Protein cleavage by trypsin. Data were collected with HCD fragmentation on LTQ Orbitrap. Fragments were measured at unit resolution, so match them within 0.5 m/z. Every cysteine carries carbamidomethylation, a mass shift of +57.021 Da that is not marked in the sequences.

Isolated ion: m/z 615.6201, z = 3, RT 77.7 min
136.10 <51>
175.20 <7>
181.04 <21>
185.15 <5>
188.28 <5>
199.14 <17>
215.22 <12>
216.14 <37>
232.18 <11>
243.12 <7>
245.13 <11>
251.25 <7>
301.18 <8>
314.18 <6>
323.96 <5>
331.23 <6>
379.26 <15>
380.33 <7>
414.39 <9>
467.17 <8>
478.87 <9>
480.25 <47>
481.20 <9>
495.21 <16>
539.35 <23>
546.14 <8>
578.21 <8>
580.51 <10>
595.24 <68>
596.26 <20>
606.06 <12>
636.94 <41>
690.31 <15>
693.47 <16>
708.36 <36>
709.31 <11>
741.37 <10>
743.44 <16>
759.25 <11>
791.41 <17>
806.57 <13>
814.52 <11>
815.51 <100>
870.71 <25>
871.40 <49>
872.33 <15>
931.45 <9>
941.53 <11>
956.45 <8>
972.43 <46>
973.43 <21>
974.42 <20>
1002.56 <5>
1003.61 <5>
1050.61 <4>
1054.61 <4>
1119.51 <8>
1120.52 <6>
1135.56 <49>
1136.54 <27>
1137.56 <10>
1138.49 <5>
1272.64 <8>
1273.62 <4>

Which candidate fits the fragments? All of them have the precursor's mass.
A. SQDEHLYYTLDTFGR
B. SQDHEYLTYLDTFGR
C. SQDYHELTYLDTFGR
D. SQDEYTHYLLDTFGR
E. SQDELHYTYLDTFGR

Choose E, SQDELHYTYLDTFGR. Number of matched b and y ions: 13 for A, 14 for B, 14 for C, 11 for D and 17 for E.

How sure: firm
Peak assignments:
- imm(Y), 136.10
- y1, 175.20
- b2-NH3, 199.14
- b2, 216.14
- y2, 232.18
- b3-NH3, 314.18
- b3, 331.23
- y3, 379.26
- b8-H2O++, 478.87
- y4, 480.25
- y4 isotope, 481.20
- y5-NH3, 578.21
- y5, 595.24
- y5 isotope, 596.26
- y10++, 636.94
- y6-H2O, 690.31
- y11++, 693.47
- y6, 708.36
- y6 isotope, 709.31
- y13-H2O++, 806.57
- y13++, 815.51
- y7, 871.40
- y7 isotope, 872.33
- b8-H2O, 956.45
- y8, 972.43
- y8 isotope, 973.43
- b9-H2O, 1119.51
- b9-H2O isotope, 1120.52
- y9, 1135.56
- y9 isotope, 1136.54
- y10, 1272.64
- y10 isotope, 1273.62